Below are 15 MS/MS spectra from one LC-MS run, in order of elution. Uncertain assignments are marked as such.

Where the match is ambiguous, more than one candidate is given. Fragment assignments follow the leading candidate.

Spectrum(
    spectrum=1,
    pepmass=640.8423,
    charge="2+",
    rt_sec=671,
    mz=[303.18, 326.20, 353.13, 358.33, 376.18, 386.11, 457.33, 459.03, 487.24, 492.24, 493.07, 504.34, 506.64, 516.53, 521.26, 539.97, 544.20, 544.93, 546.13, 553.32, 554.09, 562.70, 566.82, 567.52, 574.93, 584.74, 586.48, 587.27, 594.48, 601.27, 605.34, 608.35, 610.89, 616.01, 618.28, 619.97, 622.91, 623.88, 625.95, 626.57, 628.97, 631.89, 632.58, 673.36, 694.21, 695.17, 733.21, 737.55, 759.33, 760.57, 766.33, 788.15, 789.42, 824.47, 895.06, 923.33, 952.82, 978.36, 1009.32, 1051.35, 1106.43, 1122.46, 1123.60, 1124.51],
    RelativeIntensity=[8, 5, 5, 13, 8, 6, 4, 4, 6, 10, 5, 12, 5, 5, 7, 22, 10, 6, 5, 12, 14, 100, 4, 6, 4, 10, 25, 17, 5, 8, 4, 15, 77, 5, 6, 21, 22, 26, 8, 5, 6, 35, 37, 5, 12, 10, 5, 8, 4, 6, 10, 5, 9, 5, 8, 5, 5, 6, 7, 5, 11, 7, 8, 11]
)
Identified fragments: 303.18 = y2 +QR; 544.20 = y4 +LQ; 824.47 = y6 +EE[Cation:Na]; 923.33 = y7 +V; 358.33 = b1 +[TMT6plex]-Q; 457.33 = b2 +V; 586.48 = b3 +E; 978.36 = b6 +E[Cation:Na]LQ; 1106.43 = b7 +Q; 631.89 = p-H2O^2+
Interpretation: [TMT6plex]-QVEELQQR with a sodium ion in place of a proton (+21.982 Da) (unlocalised) - 90%

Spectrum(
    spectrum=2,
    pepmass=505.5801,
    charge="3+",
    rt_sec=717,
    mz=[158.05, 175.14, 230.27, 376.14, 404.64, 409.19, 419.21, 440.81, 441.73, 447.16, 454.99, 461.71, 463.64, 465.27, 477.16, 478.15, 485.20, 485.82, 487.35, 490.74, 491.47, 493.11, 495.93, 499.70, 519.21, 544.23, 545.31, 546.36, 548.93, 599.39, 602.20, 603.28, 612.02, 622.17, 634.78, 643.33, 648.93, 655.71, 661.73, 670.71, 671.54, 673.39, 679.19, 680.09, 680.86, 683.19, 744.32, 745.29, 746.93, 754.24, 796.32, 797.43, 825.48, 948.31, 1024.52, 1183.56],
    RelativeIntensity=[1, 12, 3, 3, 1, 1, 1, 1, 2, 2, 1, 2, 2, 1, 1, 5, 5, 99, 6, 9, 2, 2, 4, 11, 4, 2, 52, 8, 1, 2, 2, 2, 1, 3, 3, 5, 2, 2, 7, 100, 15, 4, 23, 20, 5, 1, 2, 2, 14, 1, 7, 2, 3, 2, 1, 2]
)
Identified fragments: 175.14 = y1 +R; 478.15 = y4 +STD; 485.82 = y10^2+; 545.31 = b3 +[TMT6plex]-SLD; 602.20 = b4 +G; 673.39 = b5 +A; 519.21 = b9^2+; 670.71 = b12^2+ +STD; 661.73 = b12-H2O^2+; 499.70 = p-H2O^3+; 546.36 = b3 13C
Interpretation: [TMT6plex]-SLDGAAAAESTDR plus a sodium ion in place of a proton (+21.982 Da), site not determined - 90%

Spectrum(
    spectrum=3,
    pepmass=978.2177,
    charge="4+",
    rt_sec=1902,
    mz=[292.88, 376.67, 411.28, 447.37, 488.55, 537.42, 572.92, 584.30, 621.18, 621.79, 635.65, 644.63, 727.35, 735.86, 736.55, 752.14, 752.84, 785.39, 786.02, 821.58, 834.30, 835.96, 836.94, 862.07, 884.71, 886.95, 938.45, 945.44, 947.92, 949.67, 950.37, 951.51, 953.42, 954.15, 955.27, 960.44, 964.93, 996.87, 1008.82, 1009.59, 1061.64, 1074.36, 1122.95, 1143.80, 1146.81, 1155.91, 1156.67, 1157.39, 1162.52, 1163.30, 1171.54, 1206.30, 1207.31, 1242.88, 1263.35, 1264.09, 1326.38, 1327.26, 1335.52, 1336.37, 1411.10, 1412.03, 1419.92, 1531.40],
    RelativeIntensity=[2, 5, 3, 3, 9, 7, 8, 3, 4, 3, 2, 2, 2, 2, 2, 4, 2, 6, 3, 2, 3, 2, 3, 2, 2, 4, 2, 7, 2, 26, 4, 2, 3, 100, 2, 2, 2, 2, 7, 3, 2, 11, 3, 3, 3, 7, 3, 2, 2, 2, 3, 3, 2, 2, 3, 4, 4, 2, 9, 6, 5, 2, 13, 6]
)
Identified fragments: 447.37 = y2 +AK[TMT6plex]; 584.30 = y3 +H; 537.42 = y8^2+; 785.39 = b12^2+; 835.96 = b13^2+ +T; 1074.36 = b17^2+; 1206.30 = b19^2+ +YT; 1263.35 = b20^2+ +N; 1335.52 = b22^2+ +GS; 821.58 = y6-H3PO4; 411.28 = y6-H3PO4^2+; 1143.80 = y10-H3PO4; 644.63 = y12-H3PO4^2+; 752.14 = y14-H3PO4^2+; 488.55 = y8-H3PO4^2+ or y7^2+; 954.15 = p-H3PO4^4+
Interpretation: [TMT6plex]-NRPETSLNQSNVTTEDMYTNGSPAPGS[Phospho]PAHAK[TMT6plex] - 95%
Formula: C155[13C]8H260N45[15N]2O60PS
Explained intensity: 47%

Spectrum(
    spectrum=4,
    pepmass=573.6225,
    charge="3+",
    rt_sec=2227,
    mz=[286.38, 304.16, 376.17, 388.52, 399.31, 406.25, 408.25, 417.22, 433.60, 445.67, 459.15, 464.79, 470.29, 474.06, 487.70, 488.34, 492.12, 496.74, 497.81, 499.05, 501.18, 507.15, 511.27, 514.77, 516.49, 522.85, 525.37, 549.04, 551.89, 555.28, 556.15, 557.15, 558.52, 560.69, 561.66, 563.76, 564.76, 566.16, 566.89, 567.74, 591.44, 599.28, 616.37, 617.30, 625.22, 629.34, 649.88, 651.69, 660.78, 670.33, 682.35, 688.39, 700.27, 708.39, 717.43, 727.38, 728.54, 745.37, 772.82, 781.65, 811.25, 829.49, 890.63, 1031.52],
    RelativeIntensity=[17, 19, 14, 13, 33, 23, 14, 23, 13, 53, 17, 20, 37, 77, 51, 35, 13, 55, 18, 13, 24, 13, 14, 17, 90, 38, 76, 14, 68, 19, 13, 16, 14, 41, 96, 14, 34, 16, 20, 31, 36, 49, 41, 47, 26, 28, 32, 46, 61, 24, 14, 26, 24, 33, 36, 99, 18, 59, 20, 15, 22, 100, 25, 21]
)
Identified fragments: none made
Interpretation: no confident match

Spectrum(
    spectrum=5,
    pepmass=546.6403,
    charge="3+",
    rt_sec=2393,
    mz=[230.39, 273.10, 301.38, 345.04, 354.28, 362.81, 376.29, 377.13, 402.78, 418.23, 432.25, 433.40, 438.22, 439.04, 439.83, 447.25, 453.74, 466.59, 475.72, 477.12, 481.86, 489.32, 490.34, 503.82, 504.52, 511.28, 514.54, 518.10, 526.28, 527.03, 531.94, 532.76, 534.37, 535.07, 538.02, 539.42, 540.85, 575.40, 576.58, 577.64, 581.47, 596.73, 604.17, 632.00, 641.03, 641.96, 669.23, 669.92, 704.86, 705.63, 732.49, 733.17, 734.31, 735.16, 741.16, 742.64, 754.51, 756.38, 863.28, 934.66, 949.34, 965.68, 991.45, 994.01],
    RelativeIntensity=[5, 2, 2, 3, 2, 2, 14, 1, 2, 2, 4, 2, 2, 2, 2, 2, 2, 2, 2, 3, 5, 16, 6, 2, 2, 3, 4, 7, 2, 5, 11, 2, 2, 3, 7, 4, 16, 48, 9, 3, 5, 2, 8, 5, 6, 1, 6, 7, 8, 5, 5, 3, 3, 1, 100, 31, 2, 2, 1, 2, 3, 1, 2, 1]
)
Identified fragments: 376.29 = y1 +K[TMT6plex]; 527.03 = y7^2+; 604.17 = y9^2+ +GP; 301.38 = b1 +[TMT6plex]-A; 432.25 = b2 +M; 756.38 = b6; 632.00 = b10^2+; 489.32 = y2 or b3; 575.40 = y8^2+ or b9^2+; 540.85 = p-H2O^3+; 377.13 = y1 13C
Interpretation: [TMT6plex]-AMGPGIQQDIK[TMT6plex] and a sodium ion in place of a proton (+21.982 Da), position not fixed by the fragments - 80%

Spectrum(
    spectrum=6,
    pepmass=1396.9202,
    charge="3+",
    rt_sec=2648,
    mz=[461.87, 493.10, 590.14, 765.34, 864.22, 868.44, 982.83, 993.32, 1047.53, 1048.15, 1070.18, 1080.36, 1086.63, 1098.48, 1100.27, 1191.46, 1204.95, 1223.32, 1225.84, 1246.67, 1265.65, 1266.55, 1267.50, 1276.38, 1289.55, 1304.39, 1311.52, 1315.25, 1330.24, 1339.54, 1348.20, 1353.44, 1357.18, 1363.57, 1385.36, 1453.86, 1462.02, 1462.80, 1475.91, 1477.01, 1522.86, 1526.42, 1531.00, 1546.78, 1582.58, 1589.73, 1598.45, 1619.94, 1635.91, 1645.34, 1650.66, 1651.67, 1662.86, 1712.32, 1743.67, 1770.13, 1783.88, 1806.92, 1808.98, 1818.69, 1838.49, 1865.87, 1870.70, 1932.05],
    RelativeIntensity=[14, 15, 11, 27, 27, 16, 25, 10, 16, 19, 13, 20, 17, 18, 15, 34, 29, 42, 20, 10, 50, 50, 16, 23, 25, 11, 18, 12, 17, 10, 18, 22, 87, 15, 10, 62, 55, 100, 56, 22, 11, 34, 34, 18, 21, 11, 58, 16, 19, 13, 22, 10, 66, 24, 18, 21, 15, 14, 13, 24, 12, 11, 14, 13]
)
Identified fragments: 1086.63 = y7; 1246.67 = y8 +C[Carbamidomethyl]; 1650.66 = y11 +EC[Carbamidomethyl]D; 982.83 = y14^2+ +QGE; 1047.53 = y15^2+ +E; 1191.46 = y18^2+ +GMV; 1357.18 = y21^2+ +C[Carbamidomethyl]GN[Deamidated]; 1462.02 = y23^2+ +PI; 1526.42 = y24^2+ +Q; 1598.45 = y26^2+ +SG; 1662.86 = y27^2+ +E; 1712.32 = y28^2+ +V; 1865.87 = y30^2+ +C[Carbamidomethyl]F; 765.34 = b4; 993.32 = b6 +VE; 1080.36 = b7 +S; 1265.65 = b9 +GQ; 1475.91 = b11 +PI; 1635.91 = b12 +C[Carbamidomethyl]; 1048.15 = b17^2+; 1204.95 = b20^2+ +EQG; 1818.69 = y13-H2O; 1348.20 = y21-H2O^2+; 1477.01 = b11 13C; 1651.67 = y11 13C
Interpretation: [TMT6plex]-NNC[Carbamidomethyl]FVESGQPIC[Carbamidomethyl]GN[Deamidated]GMVEQGEEC[Carbamidomethyl]DC[Carbamidomethyl]GYSDQC[Carbamidomethyl]K[TMT6plex] picked at isotope +1 - 45%; [TMT6plex]-NNC[Carbamidomethyl]FVESGQPIC[Carbamidomethyl]GNGMVEQGEEC[Carbamidomethyl]DC[Carbamidomethyl]GYSDQC[Carbamidomethyl]K[TMT6plex] picked at isotope +2 - 40%

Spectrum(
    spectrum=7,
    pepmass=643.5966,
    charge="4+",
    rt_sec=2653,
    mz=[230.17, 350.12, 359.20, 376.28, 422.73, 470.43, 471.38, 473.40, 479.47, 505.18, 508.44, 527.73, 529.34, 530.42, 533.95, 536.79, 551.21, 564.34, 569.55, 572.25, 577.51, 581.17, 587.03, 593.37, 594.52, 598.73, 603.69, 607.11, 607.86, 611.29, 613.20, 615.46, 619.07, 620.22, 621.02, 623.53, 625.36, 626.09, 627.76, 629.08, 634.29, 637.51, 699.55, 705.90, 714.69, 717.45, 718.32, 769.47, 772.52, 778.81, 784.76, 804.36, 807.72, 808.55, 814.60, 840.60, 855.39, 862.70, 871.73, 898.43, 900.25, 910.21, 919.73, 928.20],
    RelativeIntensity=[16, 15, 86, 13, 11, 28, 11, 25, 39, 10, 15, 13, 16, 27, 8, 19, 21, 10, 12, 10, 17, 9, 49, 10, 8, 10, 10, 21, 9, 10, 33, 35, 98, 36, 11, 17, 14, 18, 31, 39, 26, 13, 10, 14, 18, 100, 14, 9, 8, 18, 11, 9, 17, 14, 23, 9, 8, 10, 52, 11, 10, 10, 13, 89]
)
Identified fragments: 376.28 = y1 +K[TMT6plex]; 505.18 = y2 +E; 717.45 = y4 +PD; 629.08 = y9^2+; 807.72 = y12^2+ +DDQ; 422.73 = b6^2+; 479.47 = b7^2+ +L; 536.79 = b8^2+ +D; 778.81 = b12^2+; 814.60 = b13^2+ +A; 871.73 = b14^2+ +N; 928.20 = b15^2+ +L; 359.20 = y4^2+ or y1-NH3; 718.32 = y4 13C
Interpretation: K[TMT6plex]AGTQELDDQIQANLPDEK[TMT6plex] - 85%; [TMT6plex]-KAGTQELDDQIQANLPDEK[TMT6plex] - 10%
Formula: C104[13C]8H185N27[15N]2O39
Explained intensity: 38%

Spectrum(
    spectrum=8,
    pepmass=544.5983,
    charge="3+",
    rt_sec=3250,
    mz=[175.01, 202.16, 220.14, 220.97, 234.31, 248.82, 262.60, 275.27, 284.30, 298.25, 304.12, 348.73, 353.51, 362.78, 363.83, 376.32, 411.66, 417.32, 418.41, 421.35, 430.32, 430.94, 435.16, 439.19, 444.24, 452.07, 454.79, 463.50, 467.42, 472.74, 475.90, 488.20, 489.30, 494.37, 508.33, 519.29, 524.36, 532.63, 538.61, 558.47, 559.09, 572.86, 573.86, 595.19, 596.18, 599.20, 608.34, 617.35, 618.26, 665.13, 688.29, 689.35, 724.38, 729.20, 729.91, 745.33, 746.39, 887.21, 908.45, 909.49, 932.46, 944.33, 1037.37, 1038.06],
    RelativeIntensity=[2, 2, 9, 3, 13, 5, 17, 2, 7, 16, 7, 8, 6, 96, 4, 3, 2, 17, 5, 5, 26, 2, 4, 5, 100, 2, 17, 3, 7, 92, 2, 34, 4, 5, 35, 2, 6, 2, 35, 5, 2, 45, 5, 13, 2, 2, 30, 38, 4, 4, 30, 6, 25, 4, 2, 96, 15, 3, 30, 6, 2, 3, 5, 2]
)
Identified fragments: none made
Interpretation: no reliable match

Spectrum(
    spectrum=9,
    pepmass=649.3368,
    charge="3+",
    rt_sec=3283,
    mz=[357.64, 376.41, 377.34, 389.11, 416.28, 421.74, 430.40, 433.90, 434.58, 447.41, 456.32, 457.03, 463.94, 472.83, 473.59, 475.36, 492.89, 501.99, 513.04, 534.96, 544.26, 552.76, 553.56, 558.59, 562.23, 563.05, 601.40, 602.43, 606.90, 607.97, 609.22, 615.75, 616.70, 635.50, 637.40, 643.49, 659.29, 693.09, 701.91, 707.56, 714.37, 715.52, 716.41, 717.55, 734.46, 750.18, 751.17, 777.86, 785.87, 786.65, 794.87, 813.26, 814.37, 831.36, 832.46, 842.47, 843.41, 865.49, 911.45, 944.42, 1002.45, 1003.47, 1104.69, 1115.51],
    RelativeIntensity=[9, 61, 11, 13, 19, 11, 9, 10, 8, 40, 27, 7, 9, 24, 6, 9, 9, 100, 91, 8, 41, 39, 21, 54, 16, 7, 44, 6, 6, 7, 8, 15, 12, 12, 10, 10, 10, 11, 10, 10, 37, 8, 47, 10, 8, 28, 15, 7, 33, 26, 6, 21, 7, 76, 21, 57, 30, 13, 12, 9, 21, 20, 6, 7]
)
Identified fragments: none made
Interpretation: none found

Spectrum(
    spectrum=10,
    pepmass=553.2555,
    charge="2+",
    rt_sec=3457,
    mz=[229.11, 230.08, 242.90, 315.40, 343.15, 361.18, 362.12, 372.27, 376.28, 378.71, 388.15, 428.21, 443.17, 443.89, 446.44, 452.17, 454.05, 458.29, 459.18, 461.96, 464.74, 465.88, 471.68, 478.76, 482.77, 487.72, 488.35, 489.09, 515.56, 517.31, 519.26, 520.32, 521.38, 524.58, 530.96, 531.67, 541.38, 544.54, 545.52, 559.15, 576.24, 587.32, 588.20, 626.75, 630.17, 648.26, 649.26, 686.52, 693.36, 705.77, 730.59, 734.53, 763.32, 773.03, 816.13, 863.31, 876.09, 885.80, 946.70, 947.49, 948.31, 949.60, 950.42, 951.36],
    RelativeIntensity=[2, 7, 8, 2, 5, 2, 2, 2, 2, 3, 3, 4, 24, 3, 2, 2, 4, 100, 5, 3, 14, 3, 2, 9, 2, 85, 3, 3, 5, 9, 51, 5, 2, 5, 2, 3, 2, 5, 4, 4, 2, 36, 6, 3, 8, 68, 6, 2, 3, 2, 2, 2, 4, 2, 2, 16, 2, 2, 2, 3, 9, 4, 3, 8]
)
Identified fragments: 519.26 = y4; 648.26 = y5 +E; 763.32 = y6 +D; 458.29 = b2 +[TMT6plex]-ID; 587.32 = b3 +E; 734.53 = b4 +F; 630.17 = y5-H2O; 459.18 = b2 13C; 520.32 = y4 13C; 588.20 = b3 13C; 649.26 = y5 13C
Interpretation: [TMT6plex]-IDEFEAM, carrying a sodium ion in place of a proton (+21.982 Da) at an undetermined site - 90%

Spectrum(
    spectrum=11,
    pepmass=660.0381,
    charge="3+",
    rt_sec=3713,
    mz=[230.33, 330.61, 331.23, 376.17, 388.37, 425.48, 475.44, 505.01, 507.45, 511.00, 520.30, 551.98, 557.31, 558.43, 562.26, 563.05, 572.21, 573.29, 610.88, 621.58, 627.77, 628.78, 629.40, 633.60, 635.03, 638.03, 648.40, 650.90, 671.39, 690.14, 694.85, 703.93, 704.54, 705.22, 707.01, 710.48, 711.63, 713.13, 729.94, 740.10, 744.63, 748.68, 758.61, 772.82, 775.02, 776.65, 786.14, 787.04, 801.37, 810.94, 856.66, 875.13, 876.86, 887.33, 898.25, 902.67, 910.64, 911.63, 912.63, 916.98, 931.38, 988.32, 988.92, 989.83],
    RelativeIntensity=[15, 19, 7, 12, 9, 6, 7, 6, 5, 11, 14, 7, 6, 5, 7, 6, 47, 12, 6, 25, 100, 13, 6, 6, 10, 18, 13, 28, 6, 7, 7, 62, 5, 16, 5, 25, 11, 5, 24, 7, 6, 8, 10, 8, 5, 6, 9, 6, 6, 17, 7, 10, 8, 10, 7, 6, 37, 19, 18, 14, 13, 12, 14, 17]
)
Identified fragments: none made
Interpretation: none found

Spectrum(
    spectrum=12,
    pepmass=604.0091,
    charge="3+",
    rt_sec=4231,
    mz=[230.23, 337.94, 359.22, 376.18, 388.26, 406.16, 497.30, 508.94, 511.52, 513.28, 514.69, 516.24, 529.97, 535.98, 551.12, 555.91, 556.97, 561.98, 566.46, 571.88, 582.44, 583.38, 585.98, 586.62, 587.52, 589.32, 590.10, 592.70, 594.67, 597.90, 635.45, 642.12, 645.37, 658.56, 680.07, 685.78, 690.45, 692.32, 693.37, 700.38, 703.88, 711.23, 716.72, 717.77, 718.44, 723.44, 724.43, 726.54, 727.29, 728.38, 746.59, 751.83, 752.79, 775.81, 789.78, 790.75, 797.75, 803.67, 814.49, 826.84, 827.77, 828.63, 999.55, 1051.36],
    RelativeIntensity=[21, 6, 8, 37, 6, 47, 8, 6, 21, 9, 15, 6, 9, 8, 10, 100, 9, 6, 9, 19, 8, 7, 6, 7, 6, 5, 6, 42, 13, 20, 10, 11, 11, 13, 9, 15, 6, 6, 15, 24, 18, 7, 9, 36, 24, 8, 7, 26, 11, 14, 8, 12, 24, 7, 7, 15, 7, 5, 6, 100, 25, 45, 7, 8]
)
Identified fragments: 376.18 = y1 +K[TMT6plex]; 513.28 = y2 +H; 555.91 = y7^2+; 726.54 = y10^2+ +VLE; 700.38 = b4; 511.52 = b7^2+ +GLE[Cation:Na]; 592.70 = b8^2+ +Y; 717.77 = b10^2+ +LH
Interpretation: [TMT6plex]-EVLEGLEYLHK[TMT6plex] and a sodium ion in place of a proton (+21.982 Da), position not fixed by the fragments - 90%

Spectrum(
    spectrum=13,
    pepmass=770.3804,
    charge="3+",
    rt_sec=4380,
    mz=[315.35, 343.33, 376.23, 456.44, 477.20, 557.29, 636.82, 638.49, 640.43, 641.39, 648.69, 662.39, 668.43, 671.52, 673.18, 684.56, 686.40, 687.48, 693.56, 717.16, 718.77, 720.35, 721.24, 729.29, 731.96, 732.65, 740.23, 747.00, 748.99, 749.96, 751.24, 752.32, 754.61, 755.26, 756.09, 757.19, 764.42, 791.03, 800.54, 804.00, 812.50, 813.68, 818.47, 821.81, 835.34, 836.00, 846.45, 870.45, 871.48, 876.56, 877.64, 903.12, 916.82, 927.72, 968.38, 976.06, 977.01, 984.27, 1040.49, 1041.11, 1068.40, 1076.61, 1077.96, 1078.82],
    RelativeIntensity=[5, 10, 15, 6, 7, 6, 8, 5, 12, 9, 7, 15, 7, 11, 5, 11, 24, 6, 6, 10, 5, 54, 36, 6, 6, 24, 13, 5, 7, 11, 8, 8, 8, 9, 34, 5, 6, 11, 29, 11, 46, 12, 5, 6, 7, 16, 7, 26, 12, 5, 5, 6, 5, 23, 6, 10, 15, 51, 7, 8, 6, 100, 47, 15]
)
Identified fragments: 376.23 = y1 +K[TMT6plex]; 477.20 = y2 +T; 640.43 = y3 +Y; 732.65 = y10^2+; 812.50 = y11^2+ +C[Carbamidomethyl]; 927.72 = y13^2+ +TE; 984.27 = y14^2+ +L; 343.33 = b1 +[TMT6plex]-L; 456.44 = b2 +L; 557.29 = b3 +T; 686.40 = b4 +E; 846.45 = b5 +C[Carbamidomethyl]; 1040.49 = b7 +PP; 835.34 = b12^2+; 668.43 = b4-H2O; 315.35 = a1; 687.48 = b4 13C
Interpretation: [TMT6plex]-LLTEC[Carbamidomethyl]PPMMDTEYTK[TMT6plex], carrying a sodium ion in place of a proton (+21.982 Da) at an undetermined site - 90%

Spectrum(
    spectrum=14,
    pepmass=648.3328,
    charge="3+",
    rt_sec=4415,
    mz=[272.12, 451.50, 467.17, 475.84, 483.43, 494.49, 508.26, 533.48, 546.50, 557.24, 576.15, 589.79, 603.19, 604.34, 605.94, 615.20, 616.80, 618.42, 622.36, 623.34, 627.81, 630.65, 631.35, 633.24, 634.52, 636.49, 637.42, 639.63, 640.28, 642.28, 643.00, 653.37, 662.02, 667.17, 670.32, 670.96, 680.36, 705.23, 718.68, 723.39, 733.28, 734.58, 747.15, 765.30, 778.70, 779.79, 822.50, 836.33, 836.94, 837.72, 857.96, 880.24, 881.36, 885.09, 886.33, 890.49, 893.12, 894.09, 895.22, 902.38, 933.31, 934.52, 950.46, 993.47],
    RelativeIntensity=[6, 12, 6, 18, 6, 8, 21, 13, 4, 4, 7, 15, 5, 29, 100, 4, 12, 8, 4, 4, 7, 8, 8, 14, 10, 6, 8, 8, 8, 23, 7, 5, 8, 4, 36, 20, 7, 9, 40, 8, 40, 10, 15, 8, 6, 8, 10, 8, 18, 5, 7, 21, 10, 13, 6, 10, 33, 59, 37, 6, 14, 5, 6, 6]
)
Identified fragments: none made
Interpretation: none found

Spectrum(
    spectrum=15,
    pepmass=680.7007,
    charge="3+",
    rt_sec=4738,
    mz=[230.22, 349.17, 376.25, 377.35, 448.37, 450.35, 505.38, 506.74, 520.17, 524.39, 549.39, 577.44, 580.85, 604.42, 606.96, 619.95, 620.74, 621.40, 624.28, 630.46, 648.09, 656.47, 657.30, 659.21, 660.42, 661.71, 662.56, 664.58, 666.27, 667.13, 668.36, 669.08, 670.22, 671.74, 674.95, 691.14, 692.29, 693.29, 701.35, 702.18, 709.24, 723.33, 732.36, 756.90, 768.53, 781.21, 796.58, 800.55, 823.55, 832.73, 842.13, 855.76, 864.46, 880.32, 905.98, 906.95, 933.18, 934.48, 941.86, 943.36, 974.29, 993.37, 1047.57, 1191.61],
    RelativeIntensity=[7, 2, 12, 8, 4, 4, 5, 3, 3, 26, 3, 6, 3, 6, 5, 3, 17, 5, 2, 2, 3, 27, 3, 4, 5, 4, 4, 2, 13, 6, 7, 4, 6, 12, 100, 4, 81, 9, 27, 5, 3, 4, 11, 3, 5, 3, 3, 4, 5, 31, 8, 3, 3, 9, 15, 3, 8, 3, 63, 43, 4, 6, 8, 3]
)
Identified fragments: none made
Interpretation: unknown

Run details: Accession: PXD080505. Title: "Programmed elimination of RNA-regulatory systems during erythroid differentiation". Organisms in this study: Homo sapiens and Mus musculus. The study asks how the CTLH (GID) ubiquitin ligase complex, directed by YPEL5, eliminates RNA-regulatory proteins during late erythropoiesis. These runs are the 12 basic reversed-phase fractions of one TMT-multiplexed proteomics experiment on sorted blood reticulocytes, apparently comparing mice deficient in UBE2H or MAEA (CTLH pathway components) with controls. The sample: material: sorted blood reticulocytes; method: TMT multiplexed, SPS-MS3 with FAIMS; fraction: BPRP fraction 06. Proteolytic enzyme: trypsin. Peptide fragmentation: CID. Fragment tolerance: 0.5 m/z.